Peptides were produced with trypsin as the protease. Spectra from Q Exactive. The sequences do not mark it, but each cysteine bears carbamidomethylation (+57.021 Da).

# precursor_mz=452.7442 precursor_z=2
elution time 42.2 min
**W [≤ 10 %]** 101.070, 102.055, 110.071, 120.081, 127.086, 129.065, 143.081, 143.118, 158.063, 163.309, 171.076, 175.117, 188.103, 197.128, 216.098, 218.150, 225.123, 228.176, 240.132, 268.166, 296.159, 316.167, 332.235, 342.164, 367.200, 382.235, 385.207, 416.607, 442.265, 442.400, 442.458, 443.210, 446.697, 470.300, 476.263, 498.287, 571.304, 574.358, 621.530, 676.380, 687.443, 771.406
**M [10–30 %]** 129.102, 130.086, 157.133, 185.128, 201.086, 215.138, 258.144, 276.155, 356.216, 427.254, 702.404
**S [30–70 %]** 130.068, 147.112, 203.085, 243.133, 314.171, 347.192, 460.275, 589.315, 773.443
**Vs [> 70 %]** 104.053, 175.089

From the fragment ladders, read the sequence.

In neutral form, the 2+ precursor at m/z 452.7442 has a mass of 903.474 Da.

y ladder as read from the C-terminus, with water plus a proton (19.018) as the base:
y1 147.112: +128.094 = K
y2 276.155: +129.043 = E
y3 347.192: +71.037 = A
y4 460.275: +113.083 = L/I
y5 589.315: +129.040 = E
y6 702.404: +113.089 = L/I
y7 773.443: +71.039 = A
Subtracting the last y ion from MH+: 131.04 = M

b series, N-terminal residue first, counted from a proton (1.007):
b2 203.085: +202.078 = possibly A + M, or D + S, or T + T
b3 316.167: +113.082 = L/I

Spectrum assigned to MAIELAEK (calc. 903.474 Da). The ladders do not distinguish L from I.

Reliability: 0.99
Ions assigned: 147.11 [y(1)]; 276.16 [y(2)]; 347.19 [y(3)]; 460.28 [y(4)]; 589.32 [y(5)]; 702.40 [y(6)]; 773.44 [y(7)]; 203.09 [b(2)]; 316.17 [b(3)]; 129.10 [y(1)-H2O]; 130.09 [y(1)-NH3]; 258.14 [y(2)-H2O]; 442.27 [y(4)-H2O]; 571.30 [y(5)-H2O]; 175.09 [a(2)]; 157.13 [internal-AI-CO]; 185.13 [internal-AI]; 201.09 [internal-AE]; 215.14 [internal-IE-CO]; 225.12 [internal-IE-H2O]; 243.13 [internal-IE]; 296.16 [internal-AIE-H2O]; 314.17 [internal-AIE]; 356.22 [internal-IEL]; 427.25 [internal-AIEL]; 443.21 [internal-ELAE]; 102.06 [imm. E]; 104.05 [imm. M]